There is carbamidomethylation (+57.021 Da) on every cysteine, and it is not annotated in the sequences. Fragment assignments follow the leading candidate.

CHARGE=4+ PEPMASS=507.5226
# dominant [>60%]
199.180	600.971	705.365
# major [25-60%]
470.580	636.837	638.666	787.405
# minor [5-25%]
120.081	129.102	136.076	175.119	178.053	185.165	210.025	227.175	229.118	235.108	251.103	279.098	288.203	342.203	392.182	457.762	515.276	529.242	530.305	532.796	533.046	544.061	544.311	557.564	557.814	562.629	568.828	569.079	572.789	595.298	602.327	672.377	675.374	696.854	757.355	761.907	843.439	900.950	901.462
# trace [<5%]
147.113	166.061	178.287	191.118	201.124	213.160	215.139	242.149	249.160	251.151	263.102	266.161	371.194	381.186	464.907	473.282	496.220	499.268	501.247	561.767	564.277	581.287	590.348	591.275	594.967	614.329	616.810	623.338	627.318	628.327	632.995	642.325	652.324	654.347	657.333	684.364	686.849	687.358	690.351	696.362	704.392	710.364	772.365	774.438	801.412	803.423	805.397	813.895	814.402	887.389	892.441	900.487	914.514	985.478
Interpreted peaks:
- 175.119: y1+
- 288.203: y2+
- 914.514: y7+
- 457.762: y7++
- 515.276: y8++
- 572.789: y9++
- 636.837: y10++
- 705.365: y11++
- 470.580: y11+++
- 761.907: y12++
- 843.439: y13++
- 562.629: y13+++
- 900.950: y14++
- 600.971: y14+++
- 638.666: y15+++
- 227.175: b2+
- 342.203: b3+
- 564.277: y9-NH3++
- 628.327: y10-NH3++
- 696.362: y11-H2O++
- 696.854: y11-NH3++
- 892.441: y14-NH3++
- 199.180: a2+
- 201.124: int ID-CO
- 229.118: int ID
- 251.103: int DY-CO
- 251.151: int IH
- 266.161: int HK
- 279.098: int DY
- 381.186: int HKD
- 392.182: int IDY
- 529.242: int DYIH
- 136.076: Imm-Y
Best hit: LIDYIHKDDNVQRELR
How sure: 99%
Also possible: none close
Elemental formula: C88H143N27O28
Calculated monoisotopic mass: 2026.0596 Da
Organism: Mus musculus

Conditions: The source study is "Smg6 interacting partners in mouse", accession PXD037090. The sample was obtained from Mus musculus. The sample: material: chromatoid body from testis; genotype: control (Smg6 floxed, Ngn3-Cre negative); extract: DDX4 immunoprecipitation (chromatoid body isolation). Cleaved with trypsin. These are HCD spectra acquired on LTQ Orbitrap Elite.